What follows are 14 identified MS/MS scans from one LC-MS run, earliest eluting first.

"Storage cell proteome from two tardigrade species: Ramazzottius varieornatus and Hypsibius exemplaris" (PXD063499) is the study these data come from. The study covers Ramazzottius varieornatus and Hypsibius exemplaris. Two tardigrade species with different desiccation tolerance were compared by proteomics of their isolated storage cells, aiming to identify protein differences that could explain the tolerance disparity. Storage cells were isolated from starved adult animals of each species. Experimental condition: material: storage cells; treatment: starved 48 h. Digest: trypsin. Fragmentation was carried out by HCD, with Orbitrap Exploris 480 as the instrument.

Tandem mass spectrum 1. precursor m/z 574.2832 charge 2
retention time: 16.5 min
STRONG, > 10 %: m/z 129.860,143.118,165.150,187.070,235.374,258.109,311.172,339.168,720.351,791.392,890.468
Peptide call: EGAVAGGTTQEK
Reliability: good
Peak annotations: 187.070 (b2), 258.109 (b3), 339.168 (b4-H2O), 720.351 (y7), 791.392 (y8), 890.468 (y9)

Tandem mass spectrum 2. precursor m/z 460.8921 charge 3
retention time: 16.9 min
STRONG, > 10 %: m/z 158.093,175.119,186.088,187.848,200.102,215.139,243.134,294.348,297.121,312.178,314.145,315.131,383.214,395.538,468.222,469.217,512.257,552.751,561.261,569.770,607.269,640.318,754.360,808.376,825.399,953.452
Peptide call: LENAQANQEAHR
Reliability: firm
Peak annotations: 158.093 (y1-NH3), 175.119 (y1), 186.088 (int NA), 200.102 (int AQ), 215.139 (a2), 243.134 (b2), 297.121 (int ENA-H2O), 312.178 (y2), 314.145 (int NAQ), 315.131 (int ENA), 383.214 (y3), 468.222 (y8-H2O++), 512.257 (y4), 561.261 (y10-NH3++), 569.770 (y10++), 640.318 (y5), 754.360 (y6), 808.376 (y7-NH3), 825.399 (y7), 953.452 (y8)

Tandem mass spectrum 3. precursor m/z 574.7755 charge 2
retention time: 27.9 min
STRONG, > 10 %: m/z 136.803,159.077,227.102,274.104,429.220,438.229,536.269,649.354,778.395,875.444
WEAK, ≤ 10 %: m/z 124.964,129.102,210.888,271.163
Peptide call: TGDPELTSGSGK
Reliability: good
Peak annotations: 129.102 (y1-H2O), 159.077 (b2), 227.102 (int PE), 274.104 (b3), 429.220 (y9-H2O++), 438.229 (y9++), 536.269 (y6), 649.354 (y7), 778.395 (y8), 875.444 (y9)

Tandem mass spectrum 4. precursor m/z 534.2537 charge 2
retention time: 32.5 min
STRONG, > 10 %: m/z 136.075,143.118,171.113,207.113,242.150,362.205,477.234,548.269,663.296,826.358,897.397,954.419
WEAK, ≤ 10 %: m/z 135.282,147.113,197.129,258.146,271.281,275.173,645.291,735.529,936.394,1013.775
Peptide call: LGAYDADSQK
Reliability: firm
Peak annotations: 136.075 (Y immonium), 143.118 (a2), 147.113 (y1), 171.113 (b2), 242.150 (b3), 258.146 (y2-NH3), 275.173 (y2), 362.205 (y3), 477.234 (y4), 548.269 (y5), 645.291 (y6-H2O), 663.296 (y6), 826.358 (y7), 897.397 (y8), 954.419 (y9)

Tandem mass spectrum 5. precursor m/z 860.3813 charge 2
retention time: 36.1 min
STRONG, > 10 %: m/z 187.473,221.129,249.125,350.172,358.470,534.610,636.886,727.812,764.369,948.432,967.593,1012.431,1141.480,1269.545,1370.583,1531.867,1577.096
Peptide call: TFTTQETM[Oxidation]TNSESAR
Reliability: good
Peak annotations: 221.129 (a2), 249.125 (b2), 350.172 (b3), 727.812 (y13-NH3++), 1012.431 (y9), 1141.480 (y10), 1269.545 (y11), 1370.583 (y12)

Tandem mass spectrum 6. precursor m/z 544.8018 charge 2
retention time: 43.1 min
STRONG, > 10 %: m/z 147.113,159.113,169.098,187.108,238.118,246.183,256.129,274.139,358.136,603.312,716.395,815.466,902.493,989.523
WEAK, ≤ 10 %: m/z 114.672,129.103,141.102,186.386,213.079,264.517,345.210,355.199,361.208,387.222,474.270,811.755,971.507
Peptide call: VSSVLNQDVK
Reliability: firm
Peak annotations: 129.103 (y1-H2O), 147.113 (y1), 159.113 (a2), 169.098 (b2-H2O), 187.108 (b2), 246.183 (y2), 256.129 (b3-H2O), 274.139 (b3), 355.199 (b4-H2O), 358.136 (int NQD), 361.208 (y3), 387.222 (int SSVL), 603.312 (y5), 716.395 (y6), 815.466 (y7), 902.493 (y8), 971.507 (y9-H2O), 989.523 (y9)

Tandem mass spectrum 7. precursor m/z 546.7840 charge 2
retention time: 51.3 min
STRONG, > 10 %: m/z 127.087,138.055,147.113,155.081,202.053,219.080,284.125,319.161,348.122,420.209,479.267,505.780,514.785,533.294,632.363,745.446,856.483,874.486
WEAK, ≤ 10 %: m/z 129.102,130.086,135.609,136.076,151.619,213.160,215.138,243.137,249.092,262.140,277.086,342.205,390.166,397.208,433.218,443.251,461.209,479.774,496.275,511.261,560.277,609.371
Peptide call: AM[Oxidation]ELVLTGDK
Reliability: firm
Peak annotations: 129.102 (y1-H2O), 130.086 (y1-NH3), 147.113 (y1), 155.081 (b2-CH4SO), 213.160 (int LV), 215.138 (int LT), 219.080 (b2), 249.092 (int M[Oxidation]E-CO), 262.140 (y2), 277.086 (int M[Oxidation]E), 284.125 (b3-CH4SO), 319.161 (y3), 342.205 (int ELV), 348.122 (b3), 390.166 (int M[Oxidation]EL), 397.208 (b4-CH4SO), 420.209 (y4), 461.209 (b4), 479.267 (y9-CH4SO++), 496.275 (b5-CH4SO), 511.261 (y9++), 514.785 (p-CH4SO++), 533.294 (y5), 560.277 (b5), 632.363 (y6), 745.446 (y7), 856.483 (y8-H2O), 874.486 (y8)

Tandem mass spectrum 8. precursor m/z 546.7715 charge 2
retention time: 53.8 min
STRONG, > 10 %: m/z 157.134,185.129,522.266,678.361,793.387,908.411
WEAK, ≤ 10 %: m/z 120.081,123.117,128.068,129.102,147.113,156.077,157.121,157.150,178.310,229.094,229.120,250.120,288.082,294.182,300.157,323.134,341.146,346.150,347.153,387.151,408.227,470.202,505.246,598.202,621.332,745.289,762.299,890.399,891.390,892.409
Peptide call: AIDDGVNNFK
Reliability: firm
Peak annotations: 120.081 (F immonium), 129.102 (y1-H2O), 147.113 (y1), 157.134 (a2), 185.129 (b2), 229.094 (int NN), 229.120 (int ID), 288.082 (int DDG), 294.182 (y2), 300.157 (b3), 387.151 (int DDGV), 408.227 (y3), 505.246 (y4-NH3), 522.266 (y4), 621.332 (y5), 678.361 (y6), 793.387 (y7), 890.399 (y8-H2O), 891.390 (y8-NH3), 908.411 (y8)

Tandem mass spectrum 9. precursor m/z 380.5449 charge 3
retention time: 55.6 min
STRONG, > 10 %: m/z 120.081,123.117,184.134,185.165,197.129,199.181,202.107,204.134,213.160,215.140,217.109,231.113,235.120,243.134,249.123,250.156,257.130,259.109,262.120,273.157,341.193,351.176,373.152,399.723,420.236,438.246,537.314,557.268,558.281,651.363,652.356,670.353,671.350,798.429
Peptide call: VLEFNVPHGK
Reliability: firm
Peak annotations: 120.081 (F immonium), 185.165 (a2), 204.134 (y2), 213.160 (b2), 341.193 (y3), 399.723 (y7++), 420.236 (y4-H2O), 438.246 (y4), 537.314 (y5), 651.363 (y6), 798.429 (y7)

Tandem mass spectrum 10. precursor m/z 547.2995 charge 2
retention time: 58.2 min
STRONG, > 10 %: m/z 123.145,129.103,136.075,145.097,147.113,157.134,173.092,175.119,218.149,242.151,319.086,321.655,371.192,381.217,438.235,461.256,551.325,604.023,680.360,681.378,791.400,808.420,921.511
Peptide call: TALQEIGYAK
Reliability: firm
Peak annotations: 129.103 (y1-H2O), 136.075 (Y immonium), 145.097 (a2), 147.113 (y1), 173.092 (b2), 218.149 (y2), 242.151 (int LQ), 371.192 (int LQE), 381.217 (y3), 438.235 (y4), 461.256 (y8++), 551.325 (y5), 680.360 (y6), 791.400 (y7-NH3), 808.420 (y7), 921.511 (y8)

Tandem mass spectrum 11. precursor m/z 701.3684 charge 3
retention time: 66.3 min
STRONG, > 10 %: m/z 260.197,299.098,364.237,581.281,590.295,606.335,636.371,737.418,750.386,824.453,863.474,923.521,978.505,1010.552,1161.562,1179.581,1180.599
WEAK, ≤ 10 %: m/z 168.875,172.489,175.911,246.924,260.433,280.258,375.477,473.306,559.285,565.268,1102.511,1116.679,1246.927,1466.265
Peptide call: IIHGNASGIDNSVSTYGGVIK
Reliability: firm
Peak annotations: 260.197 (y2), 364.237 (b3), 473.306 (y5), 581.281 (b12-H2O++), 590.295 (b12++), 606.335 (b6), 636.371 (y6), 737.418 (y7), 750.386 (b8), 824.453 (y8), 863.474 (b9), 923.521 (y9), 978.505 (b10), 1010.552 (y10), 1161.562 (b12-H2O), 1179.581 (b12)

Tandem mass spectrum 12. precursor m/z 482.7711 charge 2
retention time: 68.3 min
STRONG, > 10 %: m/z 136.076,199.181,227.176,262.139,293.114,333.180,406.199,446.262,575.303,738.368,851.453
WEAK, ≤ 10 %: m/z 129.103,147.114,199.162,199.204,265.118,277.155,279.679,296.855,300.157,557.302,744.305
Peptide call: LLYELADK
Reliability: firm
Peak annotations: 129.103 (y1-H2O), 136.076 (Y immonium), 147.114 (y1), 199.181 (a2), 227.176 (b2), 262.139 (y2), 265.118 (int YE-CO), 277.155 (int LY), 293.114 (int YE), 300.157 (int LAD), 333.180 (y3), 406.199 (int LYE), 446.262 (y4), 557.302 (y5-H2O), 575.303 (y5), 738.368 (y6), 851.453 (y7)

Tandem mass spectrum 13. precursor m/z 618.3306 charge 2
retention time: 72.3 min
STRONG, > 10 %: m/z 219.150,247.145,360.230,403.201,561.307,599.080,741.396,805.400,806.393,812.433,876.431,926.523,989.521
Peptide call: FVLAPM[Oxidation]PGM[Oxidation]LK
Reliability: good
Peak annotations: 219.150 (a2), 247.145 (b2), 360.230 (b3), 403.201 (y7++), 561.307 (y5), 741.396 (y7-CH4SO), 805.400 (y7), 812.433 (y8-CH4SO), 876.431 (y8), 989.521 (y9)

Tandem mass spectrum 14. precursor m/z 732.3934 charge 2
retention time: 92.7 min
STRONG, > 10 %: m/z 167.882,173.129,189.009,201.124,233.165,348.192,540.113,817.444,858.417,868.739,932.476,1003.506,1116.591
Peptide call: SLFLADINNEVTK
Reliability: good
Peak annotations: 173.129 (a2), 201.124 (b2), 348.192 (b3), 817.444 (y7), 932.476 (y8), 1003.506 (y9), 1116.591 (y10)